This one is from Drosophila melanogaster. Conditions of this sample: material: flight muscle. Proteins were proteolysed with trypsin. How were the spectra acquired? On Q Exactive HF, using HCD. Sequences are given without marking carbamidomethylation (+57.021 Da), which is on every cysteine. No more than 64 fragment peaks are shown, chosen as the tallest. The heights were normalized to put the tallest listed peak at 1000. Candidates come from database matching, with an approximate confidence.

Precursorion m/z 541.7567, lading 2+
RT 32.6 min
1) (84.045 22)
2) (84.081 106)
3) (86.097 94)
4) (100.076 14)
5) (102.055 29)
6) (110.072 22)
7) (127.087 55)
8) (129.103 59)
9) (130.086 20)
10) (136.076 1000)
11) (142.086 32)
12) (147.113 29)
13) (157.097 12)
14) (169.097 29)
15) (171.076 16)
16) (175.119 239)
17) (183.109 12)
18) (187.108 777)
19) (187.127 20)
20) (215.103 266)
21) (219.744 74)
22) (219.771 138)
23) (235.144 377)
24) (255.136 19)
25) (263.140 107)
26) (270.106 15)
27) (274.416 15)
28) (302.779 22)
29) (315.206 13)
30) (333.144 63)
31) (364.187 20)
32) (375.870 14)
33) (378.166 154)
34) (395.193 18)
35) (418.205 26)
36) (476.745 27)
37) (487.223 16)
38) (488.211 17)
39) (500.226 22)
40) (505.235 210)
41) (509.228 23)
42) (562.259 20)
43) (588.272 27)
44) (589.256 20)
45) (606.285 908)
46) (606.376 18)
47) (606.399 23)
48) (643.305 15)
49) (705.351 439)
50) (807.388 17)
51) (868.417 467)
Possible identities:
  DVYVTSQDR: 90%
Modifications: none
Chemical formula: C45H71N13O18
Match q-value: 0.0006
From protein: NADH dehydrogenase [ubiquinone] 1 alpha subcomplex assembly factor 4 (NdufAF4, Q9VH39)
Ion assignments:
175.119	y1+
418.205	y3+
505.235	y4+
606.285	y5+
705.351	y6+
868.417	y7+
215.103	b2+
378.166	b3+
487.223	y4-H2O+
488.211	y4-NH3+
588.272	y5-H2O+
589.256	y5-NH3+
187.108	a2+
235.144	int VY-CO
263.140	int VY
364.187	int YVT
84.045	imm. Q-NH3
136.076	imm. Y